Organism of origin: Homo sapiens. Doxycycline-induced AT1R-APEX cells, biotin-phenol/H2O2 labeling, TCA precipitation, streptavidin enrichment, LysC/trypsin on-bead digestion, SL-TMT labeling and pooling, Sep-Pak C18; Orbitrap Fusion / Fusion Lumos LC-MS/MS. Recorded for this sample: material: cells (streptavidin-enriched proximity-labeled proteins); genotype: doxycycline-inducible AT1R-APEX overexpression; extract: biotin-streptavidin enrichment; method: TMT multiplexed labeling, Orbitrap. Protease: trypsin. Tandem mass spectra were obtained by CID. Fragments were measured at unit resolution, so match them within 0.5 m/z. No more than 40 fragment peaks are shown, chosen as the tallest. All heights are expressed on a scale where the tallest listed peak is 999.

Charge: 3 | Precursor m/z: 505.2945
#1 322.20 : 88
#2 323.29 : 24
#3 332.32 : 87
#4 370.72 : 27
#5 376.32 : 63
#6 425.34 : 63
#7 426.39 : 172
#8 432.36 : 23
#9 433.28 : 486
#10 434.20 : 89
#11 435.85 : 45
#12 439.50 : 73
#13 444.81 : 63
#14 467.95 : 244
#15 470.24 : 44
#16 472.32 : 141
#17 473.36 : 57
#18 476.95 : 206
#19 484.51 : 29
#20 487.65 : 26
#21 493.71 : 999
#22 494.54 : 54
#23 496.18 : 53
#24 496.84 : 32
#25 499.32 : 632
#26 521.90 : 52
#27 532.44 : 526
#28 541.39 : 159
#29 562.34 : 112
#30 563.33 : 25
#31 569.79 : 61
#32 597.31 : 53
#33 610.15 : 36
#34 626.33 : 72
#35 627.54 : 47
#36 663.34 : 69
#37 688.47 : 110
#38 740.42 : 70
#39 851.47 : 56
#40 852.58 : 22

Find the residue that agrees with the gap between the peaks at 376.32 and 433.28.
The gap equals 56.96 and corresponds to glycine (G), which has a residue mass of 57.02.

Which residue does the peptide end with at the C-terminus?
Lysine (K)

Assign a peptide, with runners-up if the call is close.
[TMT6plex]-ELPGPQTEGK[TMT6plex] [0.99]

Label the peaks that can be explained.
y4++	332.32
y1+	376.32
b6++	426.39
y2+	433.28
y2+ isotope	434.20
y6++	444.81
b7-H2O++	467.95
b2+	472.32
b7++	476.95
p-H2O+++	499.32
y8++	521.90
b8-H2O++	532.44
a3+ or b8++	541.39
y3+	562.34
y3+ isotope	563.33
b4+	626.33
y4+	663.34
b6+	851.47
b6+ isotope	852.58

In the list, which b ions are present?
b2, b4, b6 and b7.

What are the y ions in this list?
y1, y2, y3, y4, y6 and y8.